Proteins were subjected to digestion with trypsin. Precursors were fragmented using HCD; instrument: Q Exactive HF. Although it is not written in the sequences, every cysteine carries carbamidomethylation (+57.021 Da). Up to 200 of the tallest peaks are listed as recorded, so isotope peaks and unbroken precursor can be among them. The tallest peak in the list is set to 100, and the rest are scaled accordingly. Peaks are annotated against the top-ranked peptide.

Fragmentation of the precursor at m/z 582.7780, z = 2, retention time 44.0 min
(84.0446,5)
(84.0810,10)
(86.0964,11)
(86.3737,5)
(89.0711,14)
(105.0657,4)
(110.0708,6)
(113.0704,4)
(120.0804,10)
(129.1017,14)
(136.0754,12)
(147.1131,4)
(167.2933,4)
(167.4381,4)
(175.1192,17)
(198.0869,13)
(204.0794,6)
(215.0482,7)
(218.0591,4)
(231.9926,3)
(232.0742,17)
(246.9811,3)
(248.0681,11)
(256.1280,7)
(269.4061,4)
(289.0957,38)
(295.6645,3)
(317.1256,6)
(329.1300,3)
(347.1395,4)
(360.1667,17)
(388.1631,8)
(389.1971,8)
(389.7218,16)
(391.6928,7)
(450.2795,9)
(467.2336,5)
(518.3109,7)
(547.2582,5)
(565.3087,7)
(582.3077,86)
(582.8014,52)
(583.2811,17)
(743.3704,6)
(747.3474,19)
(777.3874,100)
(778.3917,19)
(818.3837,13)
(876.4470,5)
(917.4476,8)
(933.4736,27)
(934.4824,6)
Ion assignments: 175.1192 [y1]; 450.2795 [y3]; 565.3087 [y4]; 777.3874 [y6]; 389.1971 [y6++]; 876.4470 [y7]; 933.4736 [y8]; 547.2582 [y9++]; 232.0742 [b2]; 289.0957 [b3]; 388.1631 [b4]; 204.0794 [a2]; 360.1667 [a4]; 218.0591 [internal CG]; 317.1256 [internal CGV]; 84.0810 [K-NH3 immonium]; 120.0804 [F immonium]; 778.3917 [y6 iso1]; 934.4824 [y8 iso1]
Proposed sequence: ACGVPDDKFR [99%]
Elemental formula: C49H77N15O16S | Calculated mass: 1163.5393 Da | Bonds covered: 7 of 9 | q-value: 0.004 | Neutral mass: 1163.541 Da | Residues the ladder does not order: P5-D6, K8-F9